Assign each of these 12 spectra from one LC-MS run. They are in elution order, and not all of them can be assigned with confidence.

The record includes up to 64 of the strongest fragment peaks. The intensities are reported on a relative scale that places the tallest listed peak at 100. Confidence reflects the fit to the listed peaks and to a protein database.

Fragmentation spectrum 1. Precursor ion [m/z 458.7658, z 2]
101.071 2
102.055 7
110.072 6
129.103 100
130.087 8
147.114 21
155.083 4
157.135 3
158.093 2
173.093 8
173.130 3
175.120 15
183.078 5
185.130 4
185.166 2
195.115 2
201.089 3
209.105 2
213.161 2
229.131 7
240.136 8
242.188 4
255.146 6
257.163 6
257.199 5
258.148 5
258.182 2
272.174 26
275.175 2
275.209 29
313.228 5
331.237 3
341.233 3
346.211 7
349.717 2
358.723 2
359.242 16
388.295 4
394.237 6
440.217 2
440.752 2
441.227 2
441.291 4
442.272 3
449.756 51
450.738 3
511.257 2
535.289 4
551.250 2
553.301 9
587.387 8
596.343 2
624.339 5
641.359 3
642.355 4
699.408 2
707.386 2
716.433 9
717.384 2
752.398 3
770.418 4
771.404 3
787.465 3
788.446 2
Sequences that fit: {"EAEKLAQK": "probable, 85%"}
PTMs: none
Cleavages seen: 6 of 7
Species: Acididesulfobacillus acetoxydans
Order not fixed by the main ion series: K4-L5
Fragment annotation: Imm-Q = 101.071, a1 = 102.055, y1-H2O = 129.103, y1-NH3 = 130.087, y1 = 147.114, a2 = 173.093, b2-H2O = 183.078, b2 = 201.089, y2-H2O = 257.163, y2-NH3 = 258.148, y2 = 275.175, int. KLA = 313.228, y3 = 346.211, y6-H2O²⁺ = 349.717, y6²⁺ = 358.723, y7²⁺ = 394.237, b4-H2O = 440.217, y4-NH3 = 442.272, precursor-H2O²⁺ = 449.756, b5-H2O = 553.301, y5 = 587.387, b6-H2O = 624.339, b6 = 642.355, y6-NH3 = 699.408, y6 = 716.433, b7-H2O = 752.398, b7 = 770.418, y7 = 787.465

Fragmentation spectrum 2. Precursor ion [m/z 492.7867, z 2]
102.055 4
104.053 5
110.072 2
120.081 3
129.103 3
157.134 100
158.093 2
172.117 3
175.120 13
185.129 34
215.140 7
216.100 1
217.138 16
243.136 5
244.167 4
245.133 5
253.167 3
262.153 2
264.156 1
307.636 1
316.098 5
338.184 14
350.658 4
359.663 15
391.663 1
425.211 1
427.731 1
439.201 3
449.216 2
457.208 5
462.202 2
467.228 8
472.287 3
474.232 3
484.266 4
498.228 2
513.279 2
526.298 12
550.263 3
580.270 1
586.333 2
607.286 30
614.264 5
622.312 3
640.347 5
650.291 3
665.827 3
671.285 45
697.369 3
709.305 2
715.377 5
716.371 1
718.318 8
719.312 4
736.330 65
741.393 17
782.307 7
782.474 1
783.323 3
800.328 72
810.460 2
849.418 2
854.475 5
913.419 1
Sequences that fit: no peptide assigned

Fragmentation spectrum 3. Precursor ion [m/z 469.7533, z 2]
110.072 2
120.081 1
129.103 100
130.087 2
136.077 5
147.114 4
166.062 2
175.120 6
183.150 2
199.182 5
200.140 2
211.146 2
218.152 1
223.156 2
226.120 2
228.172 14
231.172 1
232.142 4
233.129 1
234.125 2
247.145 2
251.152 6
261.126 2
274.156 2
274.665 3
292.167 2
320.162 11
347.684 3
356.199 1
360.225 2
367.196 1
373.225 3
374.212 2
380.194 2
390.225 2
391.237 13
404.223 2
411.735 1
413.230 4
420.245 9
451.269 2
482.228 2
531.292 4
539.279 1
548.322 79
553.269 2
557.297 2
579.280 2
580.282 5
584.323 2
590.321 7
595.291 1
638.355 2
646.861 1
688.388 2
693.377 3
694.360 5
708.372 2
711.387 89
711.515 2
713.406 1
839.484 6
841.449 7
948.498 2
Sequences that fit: unidentified

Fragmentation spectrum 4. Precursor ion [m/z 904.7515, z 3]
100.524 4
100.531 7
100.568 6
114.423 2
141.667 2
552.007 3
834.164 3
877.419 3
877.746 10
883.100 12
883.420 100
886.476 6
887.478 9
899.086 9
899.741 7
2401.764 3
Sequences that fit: unassigned

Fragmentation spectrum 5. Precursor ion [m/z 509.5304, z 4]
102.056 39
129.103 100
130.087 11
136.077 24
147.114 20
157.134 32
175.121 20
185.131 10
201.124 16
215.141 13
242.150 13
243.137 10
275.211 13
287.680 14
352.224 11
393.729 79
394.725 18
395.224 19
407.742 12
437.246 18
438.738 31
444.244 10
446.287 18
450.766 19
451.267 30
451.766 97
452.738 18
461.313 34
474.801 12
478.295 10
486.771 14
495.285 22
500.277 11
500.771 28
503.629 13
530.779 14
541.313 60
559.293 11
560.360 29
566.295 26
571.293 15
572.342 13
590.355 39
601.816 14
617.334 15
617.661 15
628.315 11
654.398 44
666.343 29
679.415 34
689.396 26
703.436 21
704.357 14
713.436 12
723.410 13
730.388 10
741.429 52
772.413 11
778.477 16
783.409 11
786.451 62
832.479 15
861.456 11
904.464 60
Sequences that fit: no reliable match

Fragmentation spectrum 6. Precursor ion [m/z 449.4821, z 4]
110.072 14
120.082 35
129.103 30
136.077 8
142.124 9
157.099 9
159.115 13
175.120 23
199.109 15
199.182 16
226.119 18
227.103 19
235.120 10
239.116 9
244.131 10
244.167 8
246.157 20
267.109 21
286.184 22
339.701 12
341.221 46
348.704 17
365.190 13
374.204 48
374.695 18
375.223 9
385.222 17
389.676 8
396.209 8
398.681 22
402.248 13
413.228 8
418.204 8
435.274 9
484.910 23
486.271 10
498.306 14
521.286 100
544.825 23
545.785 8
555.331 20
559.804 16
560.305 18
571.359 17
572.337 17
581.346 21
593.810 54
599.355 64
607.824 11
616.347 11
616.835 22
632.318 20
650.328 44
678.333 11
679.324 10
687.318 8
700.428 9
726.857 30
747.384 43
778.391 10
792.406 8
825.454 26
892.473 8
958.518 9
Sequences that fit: none found
A peptide near this m/z would explain some peaks: LDRLTPEFQAR (3+), giving y1 = 175.120, y2 = 246.157, b3 = 385.222, b4 = 498.306, y4 = 521.286, b5 = 599.355, y5 = 650.328

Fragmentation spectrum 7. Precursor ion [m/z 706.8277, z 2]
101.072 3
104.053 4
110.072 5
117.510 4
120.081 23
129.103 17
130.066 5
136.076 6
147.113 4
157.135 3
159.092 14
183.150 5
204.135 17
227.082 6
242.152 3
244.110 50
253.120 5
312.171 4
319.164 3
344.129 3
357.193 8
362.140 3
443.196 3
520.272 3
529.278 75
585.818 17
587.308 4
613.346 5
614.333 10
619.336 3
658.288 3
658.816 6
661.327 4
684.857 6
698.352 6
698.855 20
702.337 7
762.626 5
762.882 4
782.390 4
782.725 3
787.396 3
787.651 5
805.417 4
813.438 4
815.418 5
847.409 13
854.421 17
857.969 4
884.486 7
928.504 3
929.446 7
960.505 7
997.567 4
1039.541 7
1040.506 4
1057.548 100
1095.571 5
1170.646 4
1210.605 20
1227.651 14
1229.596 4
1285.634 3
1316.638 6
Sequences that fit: {"METVSGALQAGDFS": "uncertain, 55%"}
Fragment annotation: Imm-Q = 101.072, Imm-M = 104.053, Imm-F = 120.081, y2 = 253.120, b3-H2O = 344.129, b3 = 362.140, b4-H2O = 443.196, b7-H2O = 658.288, y9-H2O = 847.409
Likely co-fragmented peptide: WGLPIWRGEDGK (2+), giving y1 = 147.113, y2 = 204.135, b2 = 244.110, y3 = 319.164, b3 = 357.193, y6 = 661.327, y9 = 1057.548, b9 = 1095.571, b10 = 1210.605, y11 = 1227.651

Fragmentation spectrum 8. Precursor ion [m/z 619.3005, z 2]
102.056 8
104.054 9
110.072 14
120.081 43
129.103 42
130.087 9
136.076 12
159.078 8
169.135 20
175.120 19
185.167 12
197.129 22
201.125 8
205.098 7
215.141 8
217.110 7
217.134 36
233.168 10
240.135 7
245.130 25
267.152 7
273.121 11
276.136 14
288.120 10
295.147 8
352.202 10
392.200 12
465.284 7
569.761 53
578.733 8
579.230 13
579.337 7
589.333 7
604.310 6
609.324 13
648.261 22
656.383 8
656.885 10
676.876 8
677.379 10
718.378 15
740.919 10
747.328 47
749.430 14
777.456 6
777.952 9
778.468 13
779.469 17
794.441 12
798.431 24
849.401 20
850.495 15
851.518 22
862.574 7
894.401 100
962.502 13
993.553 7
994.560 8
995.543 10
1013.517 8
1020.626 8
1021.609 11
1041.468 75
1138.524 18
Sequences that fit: unknown

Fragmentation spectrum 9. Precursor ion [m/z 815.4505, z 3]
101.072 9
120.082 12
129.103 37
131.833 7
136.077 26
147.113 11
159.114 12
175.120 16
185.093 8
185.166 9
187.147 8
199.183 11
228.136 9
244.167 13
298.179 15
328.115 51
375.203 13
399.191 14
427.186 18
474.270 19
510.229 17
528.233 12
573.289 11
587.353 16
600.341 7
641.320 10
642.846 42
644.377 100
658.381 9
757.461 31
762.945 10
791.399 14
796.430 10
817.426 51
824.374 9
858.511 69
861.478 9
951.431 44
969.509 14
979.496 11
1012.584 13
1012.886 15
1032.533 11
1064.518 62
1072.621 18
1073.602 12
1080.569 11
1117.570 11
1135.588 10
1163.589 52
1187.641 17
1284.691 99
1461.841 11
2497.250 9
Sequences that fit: unidentified

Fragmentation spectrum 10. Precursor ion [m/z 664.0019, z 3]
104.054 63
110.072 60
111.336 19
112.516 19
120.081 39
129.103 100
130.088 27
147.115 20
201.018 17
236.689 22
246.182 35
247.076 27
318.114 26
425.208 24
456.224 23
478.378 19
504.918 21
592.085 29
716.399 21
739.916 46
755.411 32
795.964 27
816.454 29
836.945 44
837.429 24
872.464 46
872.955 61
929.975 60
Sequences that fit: no peptide assigned

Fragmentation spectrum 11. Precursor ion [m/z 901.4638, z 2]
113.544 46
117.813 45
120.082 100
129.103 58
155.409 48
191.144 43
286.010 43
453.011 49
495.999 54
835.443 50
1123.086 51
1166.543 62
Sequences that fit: {"KVGSYTFQGSVAGMNQK": "uncertain, 60%"}
Fragment annotation: Imm-F = 120.082, y1-H2O = 129.103, y11 = 1166.543

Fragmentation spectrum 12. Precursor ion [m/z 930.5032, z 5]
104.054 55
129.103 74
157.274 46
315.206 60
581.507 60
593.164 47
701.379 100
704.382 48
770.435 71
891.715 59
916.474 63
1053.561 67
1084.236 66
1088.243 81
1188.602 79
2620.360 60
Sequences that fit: no reliable match

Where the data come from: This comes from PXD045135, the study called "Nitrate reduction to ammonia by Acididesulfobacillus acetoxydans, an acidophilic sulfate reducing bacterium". In terms of species, the sample is from Acididesulfobacillus acetoxydans. The sample: strain: DSM 29876; material: cells; medium: anoxic basal medium with glycerol and yeast extract; time: mid-exponential phase; treatment: nitrate as electron acceptor (20 mM nitrate). Protease: trypsin. Mass spectrometer Orbitrap Exploris 480, fragmentation HCD.